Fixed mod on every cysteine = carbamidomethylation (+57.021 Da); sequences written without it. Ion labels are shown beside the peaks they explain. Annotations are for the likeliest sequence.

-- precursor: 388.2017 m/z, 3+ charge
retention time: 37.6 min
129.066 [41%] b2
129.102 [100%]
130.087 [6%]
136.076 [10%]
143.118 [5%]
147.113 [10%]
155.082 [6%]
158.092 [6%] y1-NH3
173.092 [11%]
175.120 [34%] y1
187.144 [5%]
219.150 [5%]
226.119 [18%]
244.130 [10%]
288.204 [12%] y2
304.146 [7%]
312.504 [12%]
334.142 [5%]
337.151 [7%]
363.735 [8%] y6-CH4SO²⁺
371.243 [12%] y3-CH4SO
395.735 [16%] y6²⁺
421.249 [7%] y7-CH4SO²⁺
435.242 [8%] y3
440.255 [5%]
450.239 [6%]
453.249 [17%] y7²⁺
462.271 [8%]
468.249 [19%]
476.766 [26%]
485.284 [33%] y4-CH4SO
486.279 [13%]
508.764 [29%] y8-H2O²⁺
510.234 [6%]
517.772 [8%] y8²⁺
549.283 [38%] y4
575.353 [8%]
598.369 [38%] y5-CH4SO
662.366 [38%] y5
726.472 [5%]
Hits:
  GAEDKLNM[Oxidation]IR: 0.99
Mods: oxidation on M8 | Chemical formula: C47H83N15O17S | Calculated mass: 1161.5812 Da | Mass error: +1.8 ppm | Explained intensity: 52% | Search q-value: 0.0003 | Protein: 14-3-3 protein epsilon (778465, Q1HPT4) | Precursor neutral mass: 1161.583 Da

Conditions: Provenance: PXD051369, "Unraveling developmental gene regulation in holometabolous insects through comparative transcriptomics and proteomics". In terms of species, the sample is from Bombyx mori. The sample: material: whole animal; time: pupa, day 3 post-pupation; stage: pupa. The digesting enzyme was trypsin. MS2 spectra: HCD, acquired on Orbitrap Exploris 480.